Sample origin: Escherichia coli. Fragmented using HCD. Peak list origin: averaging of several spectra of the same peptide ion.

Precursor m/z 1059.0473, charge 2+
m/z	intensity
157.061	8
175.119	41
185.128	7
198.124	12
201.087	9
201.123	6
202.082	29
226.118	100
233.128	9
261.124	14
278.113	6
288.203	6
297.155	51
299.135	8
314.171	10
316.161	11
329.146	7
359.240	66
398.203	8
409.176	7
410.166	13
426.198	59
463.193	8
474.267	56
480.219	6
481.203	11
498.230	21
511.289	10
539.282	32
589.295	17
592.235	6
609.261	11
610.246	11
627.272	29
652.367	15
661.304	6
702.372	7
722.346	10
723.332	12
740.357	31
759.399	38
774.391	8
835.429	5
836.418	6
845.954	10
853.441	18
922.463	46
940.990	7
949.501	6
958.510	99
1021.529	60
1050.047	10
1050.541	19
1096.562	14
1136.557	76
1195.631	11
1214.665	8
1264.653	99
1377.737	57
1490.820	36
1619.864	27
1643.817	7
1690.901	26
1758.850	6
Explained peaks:
175.119,y1 +R
288.203,y2 +L
359.240,y3 +A
474.267,y4 +D
589.295,y5 +D
702.372,y6 +I
759.399,y7 +G
922.463,y8 +Y
1021.529,y9 +V
1136.557,y10 +D
1264.653,y11 +K
1377.737,y12 +I
1490.820,y13 +L
1619.864,y14 +E
1690.901,y15 +A
845.954,y15^2+
958.510,y17^2+ +PQ
202.082,b2 +SN
299.135,b3 +P
498.230,b5 +QA
627.272,b6 +E
740.357,b7 +L
853.441,b8 +I
1096.562,b10 +KD
1195.631,b11 +V
1643.817,b15
1758.850,b16 +D
949.501,y17-H2O^2+
410.166,b4-NH3
480.219,b5-H2O
481.203,b5-NH3
609.261,b6-H2O
610.246,b6-NH3
722.346,b7-H2O
723.332,b7-NH3
835.429,b8-H2O
836.418,b8-NH3
1050.047,parent-H2O^2+
1050.541,parent-NH3^2+
185.128,internal AL
198.124,internal PQ-CO
201.087,internal AE
226.118,internal PQ
297.155,internal PQA
314.171,internal AEL
329.146,internal QAE
426.198,internal PQAE
539.282,internal PQAEL
652.367,internal PQAELI
Candidate peptides:
* SNPQAELIKDVYGIDDALR (confident)
Molecular formula: C92H149N25O32 | Explained intensity: 92% | Backbone bonds with an ion: 17 of 18